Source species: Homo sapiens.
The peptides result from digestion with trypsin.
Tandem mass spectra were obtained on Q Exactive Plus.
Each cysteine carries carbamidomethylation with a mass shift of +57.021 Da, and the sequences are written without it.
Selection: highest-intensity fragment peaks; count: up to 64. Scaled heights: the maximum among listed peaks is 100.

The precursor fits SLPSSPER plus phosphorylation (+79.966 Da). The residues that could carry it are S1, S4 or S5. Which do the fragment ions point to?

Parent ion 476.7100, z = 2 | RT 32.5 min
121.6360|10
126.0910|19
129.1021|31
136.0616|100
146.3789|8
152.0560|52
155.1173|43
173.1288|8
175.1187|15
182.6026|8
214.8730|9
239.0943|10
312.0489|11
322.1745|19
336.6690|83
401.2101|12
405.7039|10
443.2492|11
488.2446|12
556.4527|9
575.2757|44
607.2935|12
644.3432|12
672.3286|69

S1 bears the modification, and the peptide is S(+79.97)LPSSPER. Localization to S1 is in line with y6++ at 336.6690, y5 at 575.2757 and y6 at 672.3286; localization to S4 is not. Localization to S1 is in line with y6++ at 336.6690, y5 at 575.2757 and y6 at 672.3286; localization to S5 is not.

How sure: 0.99
Marked peaks: 175.12 -> y1; 336.67 -> y6++; 401.21 -> y3; 488.24 -> y4; 575.28 -> y5; 672.33 -> y6